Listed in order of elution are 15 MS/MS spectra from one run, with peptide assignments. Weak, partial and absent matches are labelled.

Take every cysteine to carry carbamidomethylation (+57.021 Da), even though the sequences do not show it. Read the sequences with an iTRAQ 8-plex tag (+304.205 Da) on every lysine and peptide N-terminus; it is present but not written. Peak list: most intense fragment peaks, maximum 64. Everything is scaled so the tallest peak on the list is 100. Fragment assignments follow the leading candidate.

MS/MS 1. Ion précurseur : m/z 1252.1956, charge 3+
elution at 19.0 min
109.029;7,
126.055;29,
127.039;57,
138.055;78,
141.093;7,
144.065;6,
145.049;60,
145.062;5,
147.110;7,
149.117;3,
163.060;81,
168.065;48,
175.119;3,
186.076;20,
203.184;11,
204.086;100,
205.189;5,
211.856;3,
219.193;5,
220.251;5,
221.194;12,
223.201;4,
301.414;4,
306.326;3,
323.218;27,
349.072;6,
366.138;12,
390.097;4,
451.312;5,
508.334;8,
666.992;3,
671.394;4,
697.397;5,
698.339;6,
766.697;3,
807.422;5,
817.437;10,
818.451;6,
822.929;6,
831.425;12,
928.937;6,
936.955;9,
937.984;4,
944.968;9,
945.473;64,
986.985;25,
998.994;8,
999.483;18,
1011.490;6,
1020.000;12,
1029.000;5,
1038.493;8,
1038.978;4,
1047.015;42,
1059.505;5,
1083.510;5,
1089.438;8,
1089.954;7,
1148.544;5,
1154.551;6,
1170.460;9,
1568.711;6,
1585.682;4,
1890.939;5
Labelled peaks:
HexNAc fragment	138.06
HexNAc fragment	144.07
HexNAc-2H2O	168.07
HexNAc-H2O	186.08
HexNAc	204.09
HexHexNAc	366.14
y1	451.31
y2	508.33
y3	671.39
Y1^3+	698.34
b5	807.42
y4	831.43
Y0^2+	945.47
b7	1059.51
y6	1083.51
Y2^2+	1148.54
y7	1154.55
Best candidate: N[Glycan:HexNAc2Hex9]MSVAHDCYGK
How sure: very likely
Monoisotopic mass: 3753.5727 Da | Backbone bonds with an ion: 6 of 10 | Precursor neutral mass: 3753.565 Da

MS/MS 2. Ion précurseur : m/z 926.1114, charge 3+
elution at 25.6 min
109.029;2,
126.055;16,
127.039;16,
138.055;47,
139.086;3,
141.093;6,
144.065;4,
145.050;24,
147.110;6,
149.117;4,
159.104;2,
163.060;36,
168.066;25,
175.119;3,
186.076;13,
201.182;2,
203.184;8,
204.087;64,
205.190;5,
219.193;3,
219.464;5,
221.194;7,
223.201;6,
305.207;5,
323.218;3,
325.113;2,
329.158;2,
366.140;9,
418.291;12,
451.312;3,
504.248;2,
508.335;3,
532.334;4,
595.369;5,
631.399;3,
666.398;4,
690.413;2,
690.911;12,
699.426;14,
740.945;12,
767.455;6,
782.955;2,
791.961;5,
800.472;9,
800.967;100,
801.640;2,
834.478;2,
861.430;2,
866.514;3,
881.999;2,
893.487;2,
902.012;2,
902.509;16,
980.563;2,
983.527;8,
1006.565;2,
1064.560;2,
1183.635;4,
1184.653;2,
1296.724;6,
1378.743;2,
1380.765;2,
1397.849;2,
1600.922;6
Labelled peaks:
HexNAc fragment	138.06
HexNAc fragment	144.07
HexNAc-2H2O	168.07
HexNAc-H2O	186.08
HexNAc	204.09
cleaved tag	305.21
HexHexNAc	366.14
b1	418.29
y1	451.31
y2	508.34
b2	532.33
y3	595.37
b3	631.40
y4	666.40
Y0^2+	699.43
y5	767.46
Y1^2+	800.97
y6	866.51
Y2^2+	902.51
y7	980.56
Y3^2+	983.53
Y4^2+	1064.56
Y0	1397.85
Y1	1600.92
Best candidate: IN[Glycan:HexNAc2Hex6]VTASGK
How sure: very likely
Monoisotopic mass: 2775.3256 Da | Backbone bonds with an ion: 7 of 7 | Precursor neutral mass: 2775.312 Da

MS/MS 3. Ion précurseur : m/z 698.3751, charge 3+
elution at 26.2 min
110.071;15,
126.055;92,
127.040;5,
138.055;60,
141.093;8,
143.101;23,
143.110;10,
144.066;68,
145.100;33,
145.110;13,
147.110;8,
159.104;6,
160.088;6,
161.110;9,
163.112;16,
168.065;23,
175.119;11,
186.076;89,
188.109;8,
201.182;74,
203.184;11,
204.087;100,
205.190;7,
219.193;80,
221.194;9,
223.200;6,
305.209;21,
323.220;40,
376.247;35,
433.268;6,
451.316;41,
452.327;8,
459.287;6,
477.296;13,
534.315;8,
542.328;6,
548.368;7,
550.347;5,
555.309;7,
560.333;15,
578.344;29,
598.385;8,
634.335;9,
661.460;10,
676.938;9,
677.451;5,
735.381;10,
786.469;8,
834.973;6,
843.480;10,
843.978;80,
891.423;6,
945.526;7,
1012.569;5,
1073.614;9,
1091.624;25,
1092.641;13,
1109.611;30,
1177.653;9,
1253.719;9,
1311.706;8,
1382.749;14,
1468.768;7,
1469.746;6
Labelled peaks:
HexNAc fragment	138.06
HexNAc fragment	144.07
HexNAc-2H2O	168.07
HexNAc-H2O	186.08
HexNAc	204.09
cleaved tag	305.21
b1	376.25
y1	451.32
b2-18	459.29
b2	477.30
a3	550.35
y7^2+	555.31
b3-18	560.33
b3	578.34
y2	598.39
y4	786.47
Y0^2+	843.98
y7	1109.61
y9	1311.71
Best candidate: ATTPPESTFK with O-linked sugar of composition HexNAc2 (+406.159 Da); the site is not settled
How sure: very likely
Precursor neutral mass: 2092.103 Da

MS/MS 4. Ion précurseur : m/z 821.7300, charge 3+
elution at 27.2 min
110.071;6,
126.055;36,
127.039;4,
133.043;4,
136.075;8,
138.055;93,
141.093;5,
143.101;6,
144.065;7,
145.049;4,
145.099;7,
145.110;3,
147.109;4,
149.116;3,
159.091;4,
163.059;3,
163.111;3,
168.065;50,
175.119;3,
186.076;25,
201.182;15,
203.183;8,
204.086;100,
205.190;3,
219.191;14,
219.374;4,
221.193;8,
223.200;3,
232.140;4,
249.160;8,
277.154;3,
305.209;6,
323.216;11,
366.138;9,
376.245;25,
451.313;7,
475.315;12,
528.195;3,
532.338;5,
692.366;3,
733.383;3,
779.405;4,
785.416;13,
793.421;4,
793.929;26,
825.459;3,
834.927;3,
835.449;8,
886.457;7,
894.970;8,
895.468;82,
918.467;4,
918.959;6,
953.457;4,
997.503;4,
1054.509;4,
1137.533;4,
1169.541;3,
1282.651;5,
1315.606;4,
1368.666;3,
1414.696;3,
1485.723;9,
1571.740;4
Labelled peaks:
immonium C(cam)	133.04
HexNAc fragment	138.06
HexNAc fragment	144.07
immonium W	159.09
HexNAc-2H2O	168.07
HexNAc-H2O	186.08
HexNAc	204.09
cleaved tag	305.21
HexHexNAc	366.14
b1	376.25
y1	451.31
b2	475.32
Hex2HexNAc	528.20
b3	532.34
b4	692.37
b5	779.41
Y0^2+	793.93
Y1^2+	895.47
Best candidate: AVGCSWGNK, glycosylated (about 876 Da of glycan, composition uncertain)
How sure: very likely
Precursor neutral mass: 2462.168 Da

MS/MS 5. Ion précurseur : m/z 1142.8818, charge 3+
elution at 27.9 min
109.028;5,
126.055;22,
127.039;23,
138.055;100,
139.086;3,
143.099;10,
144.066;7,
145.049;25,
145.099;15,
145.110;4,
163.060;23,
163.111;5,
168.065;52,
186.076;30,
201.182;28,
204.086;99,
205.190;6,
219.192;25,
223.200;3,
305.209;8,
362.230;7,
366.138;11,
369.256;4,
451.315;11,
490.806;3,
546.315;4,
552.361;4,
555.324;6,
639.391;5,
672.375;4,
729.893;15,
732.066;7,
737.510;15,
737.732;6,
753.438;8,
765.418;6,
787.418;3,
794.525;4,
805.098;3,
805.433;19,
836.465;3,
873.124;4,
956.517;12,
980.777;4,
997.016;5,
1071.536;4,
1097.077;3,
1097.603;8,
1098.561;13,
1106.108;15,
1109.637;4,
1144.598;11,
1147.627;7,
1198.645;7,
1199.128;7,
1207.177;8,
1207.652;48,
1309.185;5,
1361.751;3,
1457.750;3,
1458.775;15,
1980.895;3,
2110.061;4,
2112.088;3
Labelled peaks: no assignments
Best candidate: unknown
Precursor neutral mass: 3425.624 Da

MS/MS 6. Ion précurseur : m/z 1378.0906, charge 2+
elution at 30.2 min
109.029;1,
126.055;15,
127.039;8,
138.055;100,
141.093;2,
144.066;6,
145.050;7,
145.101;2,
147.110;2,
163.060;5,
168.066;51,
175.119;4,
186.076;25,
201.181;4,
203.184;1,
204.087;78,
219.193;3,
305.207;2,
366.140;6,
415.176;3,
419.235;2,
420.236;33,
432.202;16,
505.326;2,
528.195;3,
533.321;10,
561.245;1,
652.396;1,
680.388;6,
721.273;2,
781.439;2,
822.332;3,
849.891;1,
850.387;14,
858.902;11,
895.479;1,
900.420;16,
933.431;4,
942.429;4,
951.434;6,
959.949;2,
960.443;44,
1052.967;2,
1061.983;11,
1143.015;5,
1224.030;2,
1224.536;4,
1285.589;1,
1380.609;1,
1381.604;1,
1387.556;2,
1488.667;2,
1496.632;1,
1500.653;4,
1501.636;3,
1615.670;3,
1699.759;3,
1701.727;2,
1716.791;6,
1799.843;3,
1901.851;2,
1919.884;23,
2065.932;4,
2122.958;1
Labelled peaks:
HexNAc fragment	138.06
HexNAc fragment	144.07
HexNAc-2H2O	168.07
y1	175.12
HexNAc-H2O	186.08
HexNAc	204.09
HexHexNAc	366.14
y3-17	415.18
b1	420.24
y3	432.20
a2	505.33
Hex2HexNAc	528.20
b2	533.32
y4	561.25
a3	652.40
b3	680.39
y5	721.27
b4	781.44
y6	822.33
Y0^2+	858.90
b5	895.48
Y1^2+	960.44
Y2^2+	1061.98
Y3^2+	1143.02
Y4^2+	1224.03
Y4^2+ iso1	1224.54
b8	1285.59
Y0	1716.79
Y1	1919.88
Y1+Fuc	2065.93
Y2	2122.96
Best candidate: DIFTN[Glycan:HexNAc2Hex3Fuc1]TCEPCR
How sure: very likely
Monoisotopic mass: 2754.1665 Da | Backbone bonds with an ion: 9 of 10 | Precursor neutral mass: 2754.167 Da

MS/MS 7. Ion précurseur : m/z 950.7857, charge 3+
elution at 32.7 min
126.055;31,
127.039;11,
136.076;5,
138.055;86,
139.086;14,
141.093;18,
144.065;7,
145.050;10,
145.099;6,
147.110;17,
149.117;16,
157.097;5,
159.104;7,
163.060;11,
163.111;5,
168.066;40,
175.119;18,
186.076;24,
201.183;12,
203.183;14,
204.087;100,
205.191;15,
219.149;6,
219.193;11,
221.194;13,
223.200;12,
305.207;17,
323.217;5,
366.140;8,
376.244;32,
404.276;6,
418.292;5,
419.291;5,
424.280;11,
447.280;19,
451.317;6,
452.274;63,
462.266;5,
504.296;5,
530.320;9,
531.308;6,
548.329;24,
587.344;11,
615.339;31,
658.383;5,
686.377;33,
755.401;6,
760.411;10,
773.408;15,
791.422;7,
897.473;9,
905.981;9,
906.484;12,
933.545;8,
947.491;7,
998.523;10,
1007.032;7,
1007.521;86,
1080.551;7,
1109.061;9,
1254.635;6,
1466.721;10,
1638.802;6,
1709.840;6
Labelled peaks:
immonium Y	136.08
HexNAc fragment	138.06
HexNAc fragment	144.07
HexNAc-2H2O	168.07
y1	175.12
HexNAc-H2O	186.08
HexNAc	204.09
HexHexNAc	366.14
b1	376.24
a2	419.29
b2	447.28
y4	462.27
b3-18	530.32
b3	548.33
b5	760.41
Y0^2+	905.98
Y0^2+ iso1	906.48
Y1^2+	1007.52
Y1+Fuc^2+	1080.55
Y2^2+	1109.06
Best candidate: AATPDAYQN[Glycan:HexNAc2Hex3Fuc1]LTSVR isolated at M+1
How sure: very likely
Monoisotopic mass: 2848.3279 Da | Backbone bonds with an ion: 6 of 13 | Precursor neutral mass: 2849.335 Da (M+1 peak)

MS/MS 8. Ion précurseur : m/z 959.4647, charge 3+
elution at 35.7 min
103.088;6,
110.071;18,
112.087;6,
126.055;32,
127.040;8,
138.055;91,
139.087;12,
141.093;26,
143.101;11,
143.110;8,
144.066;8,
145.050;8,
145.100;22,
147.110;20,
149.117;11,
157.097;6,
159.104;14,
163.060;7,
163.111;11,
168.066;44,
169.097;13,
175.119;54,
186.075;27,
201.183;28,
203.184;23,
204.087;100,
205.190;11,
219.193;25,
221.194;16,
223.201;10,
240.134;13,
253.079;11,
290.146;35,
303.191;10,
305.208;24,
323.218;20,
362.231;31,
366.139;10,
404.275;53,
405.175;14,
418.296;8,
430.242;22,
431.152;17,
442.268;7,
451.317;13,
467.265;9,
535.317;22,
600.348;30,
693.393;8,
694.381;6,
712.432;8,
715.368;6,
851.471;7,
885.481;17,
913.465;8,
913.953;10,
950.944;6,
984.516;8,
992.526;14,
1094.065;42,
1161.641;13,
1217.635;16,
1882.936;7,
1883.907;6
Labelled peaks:
immonium R-17	112.09
HexNAc fragment	138.06
HexNAc fragment	144.07
int. GV	157.10
HexNAc-2H2O	168.07
y1	175.12
HexNAc-H2O	186.08
HexNAc	204.09
b1	362.23
HexHexNAc	366.14
y4	430.24
y6	600.35
b5	712.43
y7	715.37
y9	885.48
Y0^2+	992.53
Y1^2+	1094.07
Best candidate: GPPGVNGTDGLDGLPGTR with an N-glycan of about 892 Da, composition not settled
How sure: very likely
Precursor neutral mass: 2875.372 Da

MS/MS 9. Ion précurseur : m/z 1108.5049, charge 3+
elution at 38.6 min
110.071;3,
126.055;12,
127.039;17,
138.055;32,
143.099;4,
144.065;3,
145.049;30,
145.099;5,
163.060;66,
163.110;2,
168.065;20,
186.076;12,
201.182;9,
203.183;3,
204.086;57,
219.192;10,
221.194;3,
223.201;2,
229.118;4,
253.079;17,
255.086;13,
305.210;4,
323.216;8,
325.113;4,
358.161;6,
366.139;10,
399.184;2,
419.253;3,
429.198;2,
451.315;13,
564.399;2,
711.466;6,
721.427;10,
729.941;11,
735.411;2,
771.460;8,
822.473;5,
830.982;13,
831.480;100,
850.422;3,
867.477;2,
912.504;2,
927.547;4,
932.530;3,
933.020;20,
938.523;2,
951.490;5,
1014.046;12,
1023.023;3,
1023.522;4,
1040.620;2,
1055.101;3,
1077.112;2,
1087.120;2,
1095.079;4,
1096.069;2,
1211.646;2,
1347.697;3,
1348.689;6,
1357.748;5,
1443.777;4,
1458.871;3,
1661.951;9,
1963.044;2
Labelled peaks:
HexNAc fragment	138.06
HexNAc fragment	144.07
HexNAc-2H2O	168.07
HexNAc-H2O	186.08
HexNAc	204.09
cleaved tag	305.21
HexHexNAc	366.14
b1	419.25
y1	451.32
y2	564.40
y3	711.47
Y0^2+	729.94
Y1^2+	831.48
y5	927.55
Y2^2+	933.02
Y3^2+	1014.05
y6	1040.62
Y0	1458.87
Y1	1661.95
Best candidate: N[Glycan:HexNAc2Hex9]ITDFIK
How sure: very likely
Monoisotopic mass: 3322.5045 Da | Backbone bonds with an ion: 5 of 6 | Precursor neutral mass: 3322.493 Da

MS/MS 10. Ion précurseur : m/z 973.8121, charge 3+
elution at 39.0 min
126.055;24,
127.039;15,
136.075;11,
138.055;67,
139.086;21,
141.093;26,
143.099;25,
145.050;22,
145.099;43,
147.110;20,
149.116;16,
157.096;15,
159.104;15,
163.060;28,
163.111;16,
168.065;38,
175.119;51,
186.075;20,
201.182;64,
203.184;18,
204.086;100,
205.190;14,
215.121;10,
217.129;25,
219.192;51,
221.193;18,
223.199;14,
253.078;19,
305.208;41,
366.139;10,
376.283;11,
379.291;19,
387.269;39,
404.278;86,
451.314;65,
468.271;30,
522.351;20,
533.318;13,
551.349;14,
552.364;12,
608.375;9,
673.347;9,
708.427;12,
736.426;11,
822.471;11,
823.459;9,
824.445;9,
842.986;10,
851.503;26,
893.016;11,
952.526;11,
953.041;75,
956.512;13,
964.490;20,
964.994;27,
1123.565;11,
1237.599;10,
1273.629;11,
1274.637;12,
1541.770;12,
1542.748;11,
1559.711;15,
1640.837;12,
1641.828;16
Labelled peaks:
immonium Y	136.08
HexNAc fragment	138.06
HexNAc-2H2O	168.07
HexNAc-H2O	186.08
HexNAc	204.09
cleaved tag	305.21
HexHexNAc	366.14
a1	376.28
b1	404.28
y1	451.31
b2	533.32
y2	552.36
b4	824.45
Y0^2+	851.50
Y1^2+	953.04
Best candidate: VEQYLN[Glycan:HexNAc2Hex5]VTK isolated at M+1
How sure: very likely
Monoisotopic mass: 2917.4151 Da | Backbone bonds with an ion: 5 of 8 | Precursor neutral mass: 2918.414 Da (M+1 peak)

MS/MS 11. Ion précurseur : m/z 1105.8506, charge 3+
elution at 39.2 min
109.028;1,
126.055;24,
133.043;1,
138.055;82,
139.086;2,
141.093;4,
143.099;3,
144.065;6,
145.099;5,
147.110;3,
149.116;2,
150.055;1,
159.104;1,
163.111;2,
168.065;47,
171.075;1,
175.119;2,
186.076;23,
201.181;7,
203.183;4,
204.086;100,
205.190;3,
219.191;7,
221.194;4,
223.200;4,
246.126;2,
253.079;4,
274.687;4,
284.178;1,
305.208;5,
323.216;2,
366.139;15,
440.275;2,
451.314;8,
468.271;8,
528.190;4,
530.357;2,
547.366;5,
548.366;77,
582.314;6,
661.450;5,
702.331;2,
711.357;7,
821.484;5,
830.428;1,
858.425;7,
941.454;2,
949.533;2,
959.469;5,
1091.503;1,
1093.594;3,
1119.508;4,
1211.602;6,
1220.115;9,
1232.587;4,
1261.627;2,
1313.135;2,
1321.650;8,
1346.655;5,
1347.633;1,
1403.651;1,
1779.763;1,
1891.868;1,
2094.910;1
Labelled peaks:
immonium C(cam)	133.04
HexNAc fragment	138.06
HexNAc fragment	144.07
HexNAc-2H2O	168.07
HexNAc-H2O	186.08
HexNAc	204.09
y2^2+	274.69
cleaved tag	305.21
HexHexNAc	366.14
a1	440.28
y1	451.31
b1	468.27
Hex2HexNAc	528.19
y2-18	530.36
y2	548.37
b2	582.31
y3	661.45
b3	711.36
y4	821.48
a4	830.43
b4	858.43
b5-18	941.45
y5	949.53
b5	959.47
a6	1091.50
y7	1093.59
b6	1119.51
Y0^2+	1220.12
b7	1232.59
Y1^2+	1321.65
b9	1403.65
b13	1891.87
Best candidate: YNEFTCLNGSQCIPK with an N-glycan of about 876 Da, composition not settled
How sure: very likely
Precursor neutral mass: 3314.530 Da

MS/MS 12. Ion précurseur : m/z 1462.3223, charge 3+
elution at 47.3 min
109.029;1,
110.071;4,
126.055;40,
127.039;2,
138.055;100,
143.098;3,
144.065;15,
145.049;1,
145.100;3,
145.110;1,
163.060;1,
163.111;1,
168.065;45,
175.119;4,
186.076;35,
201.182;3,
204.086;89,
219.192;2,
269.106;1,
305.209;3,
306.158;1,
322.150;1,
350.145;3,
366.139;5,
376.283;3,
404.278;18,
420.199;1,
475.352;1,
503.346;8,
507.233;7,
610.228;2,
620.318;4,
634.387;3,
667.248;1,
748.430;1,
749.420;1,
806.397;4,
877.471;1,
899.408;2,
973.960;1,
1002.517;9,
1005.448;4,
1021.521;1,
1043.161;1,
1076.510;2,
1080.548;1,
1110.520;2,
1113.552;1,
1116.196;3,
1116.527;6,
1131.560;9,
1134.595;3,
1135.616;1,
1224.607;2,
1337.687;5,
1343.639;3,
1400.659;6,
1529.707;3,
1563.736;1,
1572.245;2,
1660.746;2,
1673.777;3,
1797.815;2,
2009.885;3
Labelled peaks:
immonium H	110.07
HexNAc fragment	138.06
HexNAc fragment	144.07
HexNAc-2H2O	168.07
y1	175.12
HexNAc-H2O	186.08
HexNAc	204.09
int. HM	269.11
cleaved tag	305.21
y2	306.16
int. PDH	350.15
HexHexNAc	366.14
a1	376.28
b1	404.28
y3	420.20
a2	475.35
b2	503.35
y4	507.23
int. PDHME	610.23
y5	620.32
b3	634.39
int. PDHMEG	667.25
b4	748.43
y6	806.40
b5	877.47
y15^2+	899.41
y8	1002.52
y17^2+	1005.45
b7	1021.52
y9-18	1113.55
Y1^3+	1116.20
Y1^3+ iso1	1116.53
y9	1131.56
b8	1134.60
y11	1343.64
y12	1400.66
y13	1529.71
Y0^2+	1572.25
y14	1660.75
Y1^2+	1673.78
y15	1797.82
y17	2009.89
Best candidate: VVMNESGIPDHMEGPDEPVWISNMR plus an N-glycan near 1241 Da; its composition is open
How sure: very likely
Precursor neutral mass: 4383.945 Da

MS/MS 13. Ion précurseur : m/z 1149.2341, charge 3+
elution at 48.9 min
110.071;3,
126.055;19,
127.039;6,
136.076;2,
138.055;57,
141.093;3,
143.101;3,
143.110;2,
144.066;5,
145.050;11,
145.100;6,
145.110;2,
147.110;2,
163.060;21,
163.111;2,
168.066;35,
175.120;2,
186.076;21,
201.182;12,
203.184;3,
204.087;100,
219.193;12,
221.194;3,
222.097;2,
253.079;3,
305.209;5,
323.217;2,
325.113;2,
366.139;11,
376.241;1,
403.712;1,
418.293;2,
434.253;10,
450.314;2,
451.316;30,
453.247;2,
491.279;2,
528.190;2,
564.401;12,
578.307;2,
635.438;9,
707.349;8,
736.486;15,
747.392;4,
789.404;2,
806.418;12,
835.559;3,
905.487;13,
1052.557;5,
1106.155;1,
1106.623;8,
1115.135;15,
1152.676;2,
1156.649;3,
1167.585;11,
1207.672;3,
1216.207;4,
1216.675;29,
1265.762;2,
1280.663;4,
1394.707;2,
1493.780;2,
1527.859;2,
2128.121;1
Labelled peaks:
HexNAc fragment	138.06
HexNAc fragment	144.07
HexNAc-2H2O	168.07
HexNAc-H2O	186.08
HexNAc	204.09
HexHexNAc	366.14
b1	434.25
y1	451.32
b2	491.28
Hex2HexNAc	528.19
y2	564.40
b3	578.31
y3	635.44
b4	707.35
y4	736.49
b5	806.42
y5	835.56
b6	905.49
b7	1052.56
Y0^2+	1115.14
b8	1167.59
Y1^2+	1216.68
b9	1280.66
b10	1394.71
b11	1493.78
Best candidate: EGSEVVFDLN[Glycan:HexNAc2Hex5]VTAIK
How sure: very likely
Monoisotopic mass: 3444.6742 Da | Backbone bonds with an ion: 14 of 14 | Precursor neutral mass: 3444.680 Da

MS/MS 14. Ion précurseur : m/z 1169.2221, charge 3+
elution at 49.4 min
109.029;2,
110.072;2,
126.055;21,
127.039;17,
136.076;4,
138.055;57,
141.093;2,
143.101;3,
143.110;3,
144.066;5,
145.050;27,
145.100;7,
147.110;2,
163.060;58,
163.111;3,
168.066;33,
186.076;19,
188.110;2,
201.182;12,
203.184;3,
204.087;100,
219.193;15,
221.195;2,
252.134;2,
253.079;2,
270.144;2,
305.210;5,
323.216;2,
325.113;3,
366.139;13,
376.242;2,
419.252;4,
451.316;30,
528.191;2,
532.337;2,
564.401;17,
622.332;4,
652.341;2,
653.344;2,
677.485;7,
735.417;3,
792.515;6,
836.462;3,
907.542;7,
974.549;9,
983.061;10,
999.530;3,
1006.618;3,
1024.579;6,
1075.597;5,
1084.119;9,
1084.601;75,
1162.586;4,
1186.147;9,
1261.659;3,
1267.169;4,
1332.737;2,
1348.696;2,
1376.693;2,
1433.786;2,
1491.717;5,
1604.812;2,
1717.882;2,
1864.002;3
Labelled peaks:
immonium Y	136.08
HexNAc fragment	138.06
HexNAc fragment	144.07
HexNAc-2H2O	168.07
HexNAc-H2O	186.08
HexNAc	204.09
HexHexNAc	366.14
b1	419.25
y1	451.32
Hex2HexNAc	528.19
b2	532.34
y2	564.40
y3	677.49
y4	792.52
y5	907.54
Y0^2+	983.06
y6	1006.62
Y1^2+	1084.60
Y2^2+	1186.15
Y3^2+	1267.17
y8	1332.74
y9	1433.79
Best candidate: N[Glycan:HexNAc2Hex7]LTYYVDDIIK
How sure: very likely
Monoisotopic mass: 3504.6365 Da | Backbone bonds with an ion: 9 of 10 | Precursor neutral mass: 3504.644 Da

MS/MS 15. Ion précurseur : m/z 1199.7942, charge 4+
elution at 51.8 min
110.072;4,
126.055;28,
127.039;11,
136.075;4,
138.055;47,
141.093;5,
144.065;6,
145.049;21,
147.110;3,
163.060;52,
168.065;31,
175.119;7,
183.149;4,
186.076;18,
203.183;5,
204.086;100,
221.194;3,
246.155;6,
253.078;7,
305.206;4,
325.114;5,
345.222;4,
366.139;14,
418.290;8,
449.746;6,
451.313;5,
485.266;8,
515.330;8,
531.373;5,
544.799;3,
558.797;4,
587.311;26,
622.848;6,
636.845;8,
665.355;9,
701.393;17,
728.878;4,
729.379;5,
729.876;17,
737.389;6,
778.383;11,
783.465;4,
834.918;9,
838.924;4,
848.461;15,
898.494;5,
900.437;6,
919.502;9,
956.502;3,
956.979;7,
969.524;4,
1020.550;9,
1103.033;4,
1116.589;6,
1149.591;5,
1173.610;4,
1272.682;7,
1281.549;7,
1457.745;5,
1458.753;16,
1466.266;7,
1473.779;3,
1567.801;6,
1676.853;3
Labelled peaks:
immonium H	110.07
HexNAc fragment	138.06
HexNAc fragment	144.07
HexNAc-2H2O	168.07
y1	175.12
HexNAc-H2O	186.08
HexNAc	204.09
y2	246.16
y3	345.22
HexHexNAc	366.14
b1	418.29
b5^2+	449.75
b6^2+	485.27
y5	515.33
b2	531.37
b7^2+	558.80
b8^2+	587.31
b9^2+	636.85
b10^2+	665.36
y7	701.39
y14-17^2+	728.88
y14-17^2+ iso1	729.38
b11^2+	729.88
y14^2+	737.39
b4	783.47
y8	848.46
b5	898.49
y9	919.50
b15^2+	956.50
b6	969.52
y10	1020.55
b7	1116.59
y11	1149.59
b8	1173.61
b9	1272.68
b11	1458.75
Y0^2+	1466.27
y14	1473.78
Y1^2+	1567.80
Best candidate: LLHDDAFGVGEPLN[Glycan:HexNAc2Hex9]ETAFGEGLVAR
How sure: very likely
Monoisotopic mass: 4795.1423 Da | Backbone bonds with an ion: 19 of 24 | Precursor neutral mass: 4795.148 Da

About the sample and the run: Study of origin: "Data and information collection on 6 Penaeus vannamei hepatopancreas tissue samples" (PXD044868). In terms of species, the sample is from Penaeus vannamei. Conditions of this sample: material: hepatopancreas; treatment: white spot syndrome virus infection; time: 12 h post infection. The peptides come from proteins digested with trypsin. Analysis was carried out on Q Exactive HF.